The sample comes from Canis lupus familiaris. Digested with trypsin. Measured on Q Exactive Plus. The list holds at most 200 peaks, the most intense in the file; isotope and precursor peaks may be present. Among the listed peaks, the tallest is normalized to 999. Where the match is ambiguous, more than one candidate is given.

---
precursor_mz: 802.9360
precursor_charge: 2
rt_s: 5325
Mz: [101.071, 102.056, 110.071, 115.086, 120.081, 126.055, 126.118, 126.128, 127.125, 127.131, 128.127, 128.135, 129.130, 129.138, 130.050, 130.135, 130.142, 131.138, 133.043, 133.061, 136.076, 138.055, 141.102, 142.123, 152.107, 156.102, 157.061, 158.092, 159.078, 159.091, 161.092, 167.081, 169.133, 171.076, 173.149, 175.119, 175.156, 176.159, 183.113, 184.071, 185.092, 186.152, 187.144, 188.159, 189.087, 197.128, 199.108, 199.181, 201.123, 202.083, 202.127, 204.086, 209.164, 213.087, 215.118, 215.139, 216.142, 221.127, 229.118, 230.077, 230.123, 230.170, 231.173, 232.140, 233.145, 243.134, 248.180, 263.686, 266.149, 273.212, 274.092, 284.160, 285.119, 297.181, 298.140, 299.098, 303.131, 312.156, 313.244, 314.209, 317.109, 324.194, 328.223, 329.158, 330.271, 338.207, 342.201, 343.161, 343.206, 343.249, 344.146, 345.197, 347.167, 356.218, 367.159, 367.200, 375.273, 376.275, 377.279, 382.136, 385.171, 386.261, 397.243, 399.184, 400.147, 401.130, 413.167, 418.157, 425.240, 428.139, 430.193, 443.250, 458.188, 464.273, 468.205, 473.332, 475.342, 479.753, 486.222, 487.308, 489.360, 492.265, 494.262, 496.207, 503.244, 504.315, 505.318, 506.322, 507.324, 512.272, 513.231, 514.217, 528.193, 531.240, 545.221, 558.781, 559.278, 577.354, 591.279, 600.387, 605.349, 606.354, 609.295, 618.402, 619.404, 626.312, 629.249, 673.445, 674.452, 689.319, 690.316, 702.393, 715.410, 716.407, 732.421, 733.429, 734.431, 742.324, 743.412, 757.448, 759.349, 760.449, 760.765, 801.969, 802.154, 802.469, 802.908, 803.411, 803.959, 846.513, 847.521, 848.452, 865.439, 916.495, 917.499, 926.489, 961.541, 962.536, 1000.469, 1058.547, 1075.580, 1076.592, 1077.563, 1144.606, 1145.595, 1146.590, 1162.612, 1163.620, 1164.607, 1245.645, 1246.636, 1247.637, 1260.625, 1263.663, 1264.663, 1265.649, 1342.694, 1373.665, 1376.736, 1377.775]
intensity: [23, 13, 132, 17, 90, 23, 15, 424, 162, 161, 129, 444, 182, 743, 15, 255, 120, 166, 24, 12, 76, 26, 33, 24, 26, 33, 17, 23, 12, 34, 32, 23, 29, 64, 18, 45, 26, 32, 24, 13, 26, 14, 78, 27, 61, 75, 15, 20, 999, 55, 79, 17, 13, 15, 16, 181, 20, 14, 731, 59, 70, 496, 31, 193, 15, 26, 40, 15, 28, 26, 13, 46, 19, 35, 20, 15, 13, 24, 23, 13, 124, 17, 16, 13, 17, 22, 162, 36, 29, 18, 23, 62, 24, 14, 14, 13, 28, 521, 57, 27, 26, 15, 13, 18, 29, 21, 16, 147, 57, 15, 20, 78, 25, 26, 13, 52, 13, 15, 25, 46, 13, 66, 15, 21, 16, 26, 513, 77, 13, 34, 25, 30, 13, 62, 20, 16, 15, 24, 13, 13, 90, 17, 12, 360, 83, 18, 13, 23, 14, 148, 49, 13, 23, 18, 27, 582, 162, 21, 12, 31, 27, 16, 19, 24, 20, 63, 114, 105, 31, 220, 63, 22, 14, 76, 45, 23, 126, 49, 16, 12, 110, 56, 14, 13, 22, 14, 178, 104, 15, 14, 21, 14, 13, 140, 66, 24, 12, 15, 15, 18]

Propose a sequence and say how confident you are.
DILTSNDIDIEK[+229.1629], probability 99%

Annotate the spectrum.
376.275 is y1; 505.318 is y2; 618.402 is y3; 733.429 is y4; 846.513 is y5; 961.541 is y6; 1075.580 is y7; 1162.612 is y8; 1263.663 is y9; 1376.736 is y10; 229.118 is b2; 342.201 is b3; 443.250 is b4; 759.349 is b7; 487.308 is y2-H2O; 600.387 is y3-H2O; 1058.547 is y7-NH3; 1144.606 is y8-H2O; 1145.595 is y8-NH3; 1245.645 is y9-H2O; 1246.636 is y9-NH3; 324.194 is b3-H2O; 425.240 is b4-H2O; 512.272 is b5-H2O; 626.312 is b6-H2O; 742.324 is b7-NH3; 201.123 is a2; 314.209 is a3; 161.092 is internal TS-CO; 171.076 is internal TS-H2O; 184.071 is internal SN-H2O; 187.144 is internal LT-CO; 189.087 is internal TS; 197.128 is internal LT-H2O; 202.083 is internal SN; 215.139 is internal LT; 230.077 is internal ND; 243.134 is internal IE; 285.119 is internal TSN-H2O; 299.098 is internal SND-H2O; 303.131 is internal TSN; 317.109 is internal SND; 328.223 is internal ILT; 343.161 is internal NDI; 344.146 is internal DID; 418.157 is internal TSND; 430.193 is internal SNDI; 458.188 is internal NDID; 102.056 is Imm-E; 230.170 is intact tag; 126.118 is tag reporter; 126.128 is tag reporter; 127.125 is tag reporter; 127.131 is tag reporter; 128.127 is tag reporter; 128.135 is tag reporter; 129.130 is tag reporter; 129.138 is tag reporter; 130.135 is tag reporter; 130.142 is tag reporter; 131.138 is tag reporter; 202.127 is a2 13C; 216.142 is internal LT 13C; 230.123 is b2 13C; 231.173 is intact tag 13C; 343.206 is b3 13C; 377.279 is y1 13C; 506.322 is y2 13C; 507.324 is y2 13C2; 619.404 is y3 13C; 734.431 is y4 13C; 847.521 is y5 13C; 962.536 is y6 13C; 1076.592 is y7 13C; 1146.590 is y8-NH3 13C; 1163.620 is y8 13C; 1247.637 is y9-NH3 13C; 1264.663 is y9 13C

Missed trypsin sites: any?
Count: 0.

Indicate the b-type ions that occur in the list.
b2, b3, b4 and b7.